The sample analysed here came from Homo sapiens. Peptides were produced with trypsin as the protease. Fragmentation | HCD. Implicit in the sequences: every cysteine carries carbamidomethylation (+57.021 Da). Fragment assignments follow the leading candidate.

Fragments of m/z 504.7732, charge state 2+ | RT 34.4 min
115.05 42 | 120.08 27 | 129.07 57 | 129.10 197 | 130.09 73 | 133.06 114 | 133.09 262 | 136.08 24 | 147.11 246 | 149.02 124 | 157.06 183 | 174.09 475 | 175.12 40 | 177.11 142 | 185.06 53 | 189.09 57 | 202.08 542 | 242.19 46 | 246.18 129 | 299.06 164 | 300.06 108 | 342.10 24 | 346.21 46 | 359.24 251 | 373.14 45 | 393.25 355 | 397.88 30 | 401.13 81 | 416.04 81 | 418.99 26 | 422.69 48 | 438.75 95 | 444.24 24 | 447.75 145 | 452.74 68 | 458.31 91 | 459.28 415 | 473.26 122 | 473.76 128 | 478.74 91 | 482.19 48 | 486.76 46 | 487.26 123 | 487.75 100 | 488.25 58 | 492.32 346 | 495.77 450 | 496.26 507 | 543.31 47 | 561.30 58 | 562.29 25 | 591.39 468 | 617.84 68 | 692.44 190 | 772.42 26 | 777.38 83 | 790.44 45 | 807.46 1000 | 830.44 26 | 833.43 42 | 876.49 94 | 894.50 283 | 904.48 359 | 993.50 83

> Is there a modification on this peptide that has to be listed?
Yes. What should be reported: deamidation on N3.

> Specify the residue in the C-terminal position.
Lysine, i.e. K.

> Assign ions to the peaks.
y7 807.46, b2 202.08, parent-NH3^2 496.26, a2 174.09, y5 591.39, parent-H2O^2 495.77, y3 393.25, y4 492.32, y8 894.50, y1 147.11, y1-H2O 129.10, y6 692.44, y8^2 447.75, y2 246.18, y8-H2O^2 438.75, y8-H2O 876.49, b4-NH3 401.13, y1-NH3 130.09, b2-NH3 185.06, int(VVF) 346.21, y7-NH3 790.44, Imm-F 120.08

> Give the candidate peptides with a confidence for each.
NSN[+0.9840]TVVFVK, very high, 99%

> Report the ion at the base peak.
The identity of the m/z 807.46 peak is y7: the last 7 residues (NTVVFVK), charge 1+.